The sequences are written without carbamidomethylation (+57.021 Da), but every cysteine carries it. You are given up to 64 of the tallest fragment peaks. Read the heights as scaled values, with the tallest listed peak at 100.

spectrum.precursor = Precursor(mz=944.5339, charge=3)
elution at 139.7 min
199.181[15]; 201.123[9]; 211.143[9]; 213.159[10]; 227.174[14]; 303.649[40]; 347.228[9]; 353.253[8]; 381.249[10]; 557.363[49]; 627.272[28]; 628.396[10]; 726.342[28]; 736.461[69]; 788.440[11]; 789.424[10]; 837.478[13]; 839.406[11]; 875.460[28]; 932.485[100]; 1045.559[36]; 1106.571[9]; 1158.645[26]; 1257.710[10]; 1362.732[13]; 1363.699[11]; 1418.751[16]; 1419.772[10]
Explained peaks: y(3) +SLK = 347.228; y(5) +PL = 557.363; y(6) +A = 628.396; y(7) +C = 788.440; y(8) +S = 875.460; y(9) +G = 932.485; y(10) +L = 1045.559; y(11) +I = 1158.645; y(12) +V = 1257.710; b(2) +LL = 227.174; b(7) = 736.461; b(13) = 1362.732; a(2) = 199.181; int LS = 201.123; int PL = 211.143; int VL = 213.159; int PLGI = 381.249
Best candidate: LLEPLGITPNQGEVLVILGSCAPLSLK
Probability: 0.90
Modified residues: only the fixed ones; Molecular formula: C128H219N31O38S; Theoretical neutral mass: 2830.5878 Da; Intensity explained: 70%; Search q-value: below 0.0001; Taxon: Streptococcus mutans; Residues the ladder does not order: E3-I7, T8-E13, V14-L15, P23-L24, S25-K27

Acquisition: The sample under study is from Streptococcus mutans serotype C. Conditions of this sample: material: cytoplasmic membrane; medium: Terleckyj defined medium; genotype: srtA deletion. Enzyme used for proteolysis: trypsin. Instrument of acquisition: Q Exactive HF.